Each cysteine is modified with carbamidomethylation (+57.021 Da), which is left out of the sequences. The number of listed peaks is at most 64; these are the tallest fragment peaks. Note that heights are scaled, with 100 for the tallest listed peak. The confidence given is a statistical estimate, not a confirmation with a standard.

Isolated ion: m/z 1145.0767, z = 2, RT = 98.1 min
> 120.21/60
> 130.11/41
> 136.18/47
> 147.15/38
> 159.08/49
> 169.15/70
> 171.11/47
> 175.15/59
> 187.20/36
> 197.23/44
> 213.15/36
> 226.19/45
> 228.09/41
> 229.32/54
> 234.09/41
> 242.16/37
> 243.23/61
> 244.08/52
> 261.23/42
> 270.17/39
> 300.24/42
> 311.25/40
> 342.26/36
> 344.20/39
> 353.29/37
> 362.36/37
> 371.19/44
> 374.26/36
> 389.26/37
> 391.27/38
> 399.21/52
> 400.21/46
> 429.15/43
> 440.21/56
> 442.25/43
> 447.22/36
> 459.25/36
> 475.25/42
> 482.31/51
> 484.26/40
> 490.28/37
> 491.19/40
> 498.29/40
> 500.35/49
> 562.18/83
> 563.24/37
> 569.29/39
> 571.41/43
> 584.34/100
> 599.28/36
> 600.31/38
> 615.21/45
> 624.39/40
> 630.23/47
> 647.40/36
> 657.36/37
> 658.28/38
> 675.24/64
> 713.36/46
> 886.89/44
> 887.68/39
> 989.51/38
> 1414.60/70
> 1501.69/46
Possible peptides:
  DDLM[Oxidation]ALLSPAAADYLEPIAQR	0.65
  DDLM[Oxidation]ALLSPAAADYLEPLAQR	0.30
Precursor neutral mass: 2288.139 Da
Marked peaks (top candidate):
mz,ion
584.34,y5
562.18,b5
1414.60,y13
675.24,b6
175.15,y1
136.18,immonium Y
713.36,y6
1501.69,y14
491.19,b4
344.20,b3
989.51,y8
563.24,b5+i
374.26,y3

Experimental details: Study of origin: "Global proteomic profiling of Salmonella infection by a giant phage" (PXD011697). Sample conditions: organism: Salmonella enterica serovar Typhimurium; material: cells; medium: M9CA medium with glucose. Digestion enzyme: trypsin. Instrument used: Orbitrap Fusion Lumos. Fragment tolerance: 0.5 m/z.